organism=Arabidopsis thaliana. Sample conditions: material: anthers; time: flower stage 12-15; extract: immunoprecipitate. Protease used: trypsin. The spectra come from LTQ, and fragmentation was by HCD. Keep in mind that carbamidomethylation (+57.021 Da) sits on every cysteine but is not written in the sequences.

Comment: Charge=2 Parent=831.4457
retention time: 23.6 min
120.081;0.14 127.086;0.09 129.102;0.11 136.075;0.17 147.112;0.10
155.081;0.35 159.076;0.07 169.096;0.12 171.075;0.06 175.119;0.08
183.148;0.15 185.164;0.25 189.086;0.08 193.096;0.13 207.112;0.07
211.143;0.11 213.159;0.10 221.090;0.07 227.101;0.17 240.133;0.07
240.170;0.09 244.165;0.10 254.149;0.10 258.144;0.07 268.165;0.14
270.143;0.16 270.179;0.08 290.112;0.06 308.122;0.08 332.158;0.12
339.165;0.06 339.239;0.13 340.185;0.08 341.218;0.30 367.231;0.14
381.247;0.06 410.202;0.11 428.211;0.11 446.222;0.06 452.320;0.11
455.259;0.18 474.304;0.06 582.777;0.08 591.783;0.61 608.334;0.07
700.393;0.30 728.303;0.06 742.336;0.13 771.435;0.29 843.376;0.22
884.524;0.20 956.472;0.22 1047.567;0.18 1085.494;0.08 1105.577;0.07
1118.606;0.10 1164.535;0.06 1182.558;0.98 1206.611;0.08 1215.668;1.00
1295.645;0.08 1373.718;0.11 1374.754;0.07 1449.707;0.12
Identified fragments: 129.102 y_1-H2O | 147.112 y_1 | 185.164 a_2 | 213.159 b_2 | 244.165 y_2 | 254.149 internal-VGP | 268.165 internal-GPL | 270.179 b_3 | 339.239 a_4 | 340.185 internal-LPE | 341.218 y_3 | 367.231 b_4 | 455.259 y_4 | 582.777 y_11-H2O 2+ | 591.783 y_11 2+ | 742.336 y_7 | 843.376 y_8 | 956.472 y_9 | 1085.494 y_10 | 1164.535 y_11-H2O | 1182.558 y_11 | 1295.645 y_12 | 1449.707 y_14
Match: IVGPLPELTGDDNPPK [probable, 90%]
Calculated mass: 1660.8672 Da; Explained intensity: 44%; Backbone bonds with an ion: 12 of 15; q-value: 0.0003; Precursor neutral mass: 1660.877 Da